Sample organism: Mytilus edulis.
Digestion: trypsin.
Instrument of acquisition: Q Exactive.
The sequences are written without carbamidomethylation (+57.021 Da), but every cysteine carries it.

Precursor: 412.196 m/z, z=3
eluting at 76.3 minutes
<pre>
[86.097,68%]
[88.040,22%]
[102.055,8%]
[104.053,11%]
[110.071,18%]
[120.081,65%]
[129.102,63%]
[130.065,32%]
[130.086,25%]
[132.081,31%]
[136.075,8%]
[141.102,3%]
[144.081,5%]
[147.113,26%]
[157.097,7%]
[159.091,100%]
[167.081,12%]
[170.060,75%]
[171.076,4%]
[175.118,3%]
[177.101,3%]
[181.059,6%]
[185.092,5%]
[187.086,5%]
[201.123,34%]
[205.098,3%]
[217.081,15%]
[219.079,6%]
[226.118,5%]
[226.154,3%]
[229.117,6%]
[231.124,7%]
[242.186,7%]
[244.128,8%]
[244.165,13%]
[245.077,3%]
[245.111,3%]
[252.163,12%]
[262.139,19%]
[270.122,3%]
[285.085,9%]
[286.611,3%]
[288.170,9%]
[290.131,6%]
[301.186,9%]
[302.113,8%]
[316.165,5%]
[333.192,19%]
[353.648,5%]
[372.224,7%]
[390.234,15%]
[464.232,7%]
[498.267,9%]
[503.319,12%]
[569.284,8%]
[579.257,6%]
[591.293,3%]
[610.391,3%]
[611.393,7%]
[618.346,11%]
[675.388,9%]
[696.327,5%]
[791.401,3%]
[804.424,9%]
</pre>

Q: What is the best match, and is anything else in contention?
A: {"WDEWDLKDK": "99%"}

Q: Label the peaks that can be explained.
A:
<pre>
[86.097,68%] immonium L/I
[88.040,22%] immonium D
[102.055,8%] immonium E
[104.053,11%] unassigned
[110.071,18%] unassigned
[120.081,65%] unassigned
[129.102,63%] y1-18
[130.065,32%] unassigned
[130.086,25%] y1-17
[132.081,31%] unassigned
[136.075,8%] unassigned
[141.102,3%] unassigned
[144.081,5%] unassigned
[147.113,26%] y1
[157.097,7%] unassigned
[159.091,100%] immonium W
[167.081,12%] unassigned
[170.060,75%] unassigned
[171.076,4%] unassigned
[175.118,3%] unassigned
[177.101,3%] unassigned
[181.059,6%] unassigned
[185.092,5%] unassigned
[187.086,5%] unassigned
[201.123,34%] unassigned
[205.098,3%] unassigned
[217.081,15%] unassigned
[219.079,6%] unassigned
[226.118,5%] unassigned
[226.154,3%] unassigned
[229.117,6%] unassigned
[231.124,7%] unassigned
[242.186,7%] unassigned
[244.128,8%] y2-18
[244.165,13%] unassigned
[245.077,3%] unassigned
[245.111,3%] y2-17
[252.163,12%] y4^2
[262.139,19%] y2
[270.122,3%] unassigned
[285.085,9%] unassigned
[286.611,3%] unassigned
[288.170,9%] unassigned
[290.131,6%] unassigned
[301.186,9%] unassigned
[302.113,8%] b2
[316.165,5%] unassigned
[333.192,19%] unassigned
[353.648,5%] unassigned
[372.224,7%] y3-18
[390.234,15%] y3
[464.232,7%] unassigned
[498.267,9%] unassigned
[503.319,12%] y4
[569.284,8%] unassigned
[579.257,6%] unassigned
[591.293,3%] unassigned
[610.391,3%] unassigned
[611.393,7%] unassigned
[618.346,11%] y5
[675.388,9%] unassigned
[696.327,5%] unassigned
[791.401,3%] unassigned
[804.424,9%] y6
</pre>

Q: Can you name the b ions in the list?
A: b2.

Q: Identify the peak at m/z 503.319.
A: The peak at m/z 503.319 is y4: the last 4 residues (LKDK), charge 1+.

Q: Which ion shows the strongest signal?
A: m/z 159.091 is assigned as immonium W, that is, the immonium ion of tryptophan.